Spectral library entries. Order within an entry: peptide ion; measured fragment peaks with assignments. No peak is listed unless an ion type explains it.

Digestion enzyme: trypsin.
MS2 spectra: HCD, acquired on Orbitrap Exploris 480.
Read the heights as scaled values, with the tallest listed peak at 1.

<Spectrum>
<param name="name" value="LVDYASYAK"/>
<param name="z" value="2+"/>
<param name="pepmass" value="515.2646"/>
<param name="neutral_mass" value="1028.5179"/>
<masses>185.16 817.37 213.16 702.34 916.44 468.25 381.21 539.28 218.15 279.10 251.10 350.13 437.17 136.08 328.19 129.10 147.11 322.14 304.13 130.09 799.36 200.14 235.11 393.18</masses>
<heights>1.000 0.591 0.189 0.155 0.149 0.140 0.128 0.126 0.126 0.104 0.103 0.098 0.085 0.081 0.076 0.067 0.061 0.054 0.042 0.033 0.032 0.030 0.025 0.022</heights>
<ion>"a2" "y7" "b2" "y6" "y8" "y4" "y3" "y5" "y2" "int. DY" "int. SY" "int. DYA" "int. DYAS" "Imm-Y" "b3" "y1-18" "y1" "int. YAS" "int. YAS-18" "y1-17" "y7-18" "y2-18" "int. YA" "int. ASYA"</ion>
</Spectrum>
How sure: very high

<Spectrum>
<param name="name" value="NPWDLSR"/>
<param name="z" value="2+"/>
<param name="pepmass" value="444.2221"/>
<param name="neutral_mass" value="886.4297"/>
<masses>490.26 676.34 375.23 159.09 195.08 387.20 175.12 659.31 330.16 184.11 262.15 256.14 201.12 773.39 173.13 245.12 284.14 229.12 472.25 212.10</masses>
<heights>1.000 0.594 0.364 0.317 0.306 0.292 0.204 0.176 0.105 0.099 0.098 0.090 0.082 0.070 0.062 0.052 0.051 0.046 0.042 0.041</heights>
<ion>"y4" "y5" "y3" "Imm-W" "b2-17" "y6(2+)" "y1" "y5-17" "y5-17(2+)" "a2" "y2" "int. PW-28" "int. LS" "y6" "int. LS-28" "y2-17" "int. PW" "int. DL" "y4-18" "b2"</ion>
</Spectrum>
How sure: very high

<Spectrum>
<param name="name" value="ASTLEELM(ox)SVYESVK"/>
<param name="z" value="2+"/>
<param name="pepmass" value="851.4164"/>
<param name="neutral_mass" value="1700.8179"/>
<masses>136.08 242.11 811.42 625.32 958.45 1329.63 1200.58 1071.54 1007.54 1136.59 1265.63 129.10 333.21 462.26 147.11 355.20 260.12 372.17 724.40</masses>
<heights>1.000 0.799 0.460 0.407 0.396 0.354 0.315 0.302 0.285 0.270 0.269 0.249 0.248 0.246 0.242 0.189 0.168 0.148 0.132</heights>
<ion>"Imm-Y" "b3-18" "y7" "y5" "y8" "y11" "y10" "y9" "y9-64" "y10-64" "y11-64" "y1-18" "y3" "y4" "y1" "b4-18" "b3" "int. LEE" "y6"</ion>
</Spectrum>
How sure: very high

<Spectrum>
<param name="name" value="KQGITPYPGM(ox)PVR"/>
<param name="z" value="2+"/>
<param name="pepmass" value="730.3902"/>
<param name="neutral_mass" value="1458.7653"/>
<masses>868.47 932.46 1139.62 969.51 698.89 698.39 1033.51 240.13 1203.62 608.35 239.15 672.35 299.17 1267.68 257.16 175.12 399.27 528.32 427.27 186.09 721.88 500.32 510.30 721.38 371.24</masses>
<heights>1.000 0.756 0.728 0.655 0.508 0.503 0.392 0.357 0.316 0.264 0.257 0.257 0.222 0.220 0.212 0.195 0.163 0.161 0.131 0.114 0.112 0.102 0.100 0.098 0.097</heights>
<ion>"y8-64" "y8" "y11-64" "y9-64" "precursor-64(2+) 13C" "precursor-64(2+)" "y9" "b2-17" "y11" "y6-64" "b2-18" "y6" "int. QGI" "y12-64" "b2" "y1" "a4" "b5" "b4" "int. QG" "precursor-17(2+)" "a5" "b5-18" "precursor-18(2+)" "y3"</ion>
</Spectrum>
How sure: very high